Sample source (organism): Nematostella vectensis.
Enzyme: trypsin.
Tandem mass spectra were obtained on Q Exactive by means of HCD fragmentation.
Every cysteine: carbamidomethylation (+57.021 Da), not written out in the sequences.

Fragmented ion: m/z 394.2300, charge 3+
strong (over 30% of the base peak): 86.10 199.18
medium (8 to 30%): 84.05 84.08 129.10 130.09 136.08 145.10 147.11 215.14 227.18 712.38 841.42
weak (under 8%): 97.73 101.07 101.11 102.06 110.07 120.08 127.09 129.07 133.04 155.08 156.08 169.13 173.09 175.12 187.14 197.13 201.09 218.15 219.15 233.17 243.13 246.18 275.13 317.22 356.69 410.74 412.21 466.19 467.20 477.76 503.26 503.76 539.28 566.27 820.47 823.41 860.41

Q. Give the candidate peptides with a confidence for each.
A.
#1 IILEGNSHAVK, 99%

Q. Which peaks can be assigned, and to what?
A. imm(L/I) 86.10, a2 199.18, y1-18 129.10, imm(K-17) 84.08, internal LE-28 215.14, y7 712.38, y1 147.11, y8 841.42, imm(E-18) 84.05, y1-17 130.09, b2 227.18, imm(H) 110.07, internal LE 243.13, imm(E) 102.06, y8-18(2+) 412.21, y9(2+) 477.76, y8-18 823.41, y3 317.22, y7(2+) 356.69, y2 246.18, imm(K) 101.11

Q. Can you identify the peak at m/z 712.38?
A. At m/z 712.38: y7, corresponding to the last 7 residues (GNSHAVK), charge 1+.

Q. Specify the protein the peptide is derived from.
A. Peptidase M14 domain-containing protein (NEMVEDRAFT_v1g836, A7SWF6), residues 320 to 330.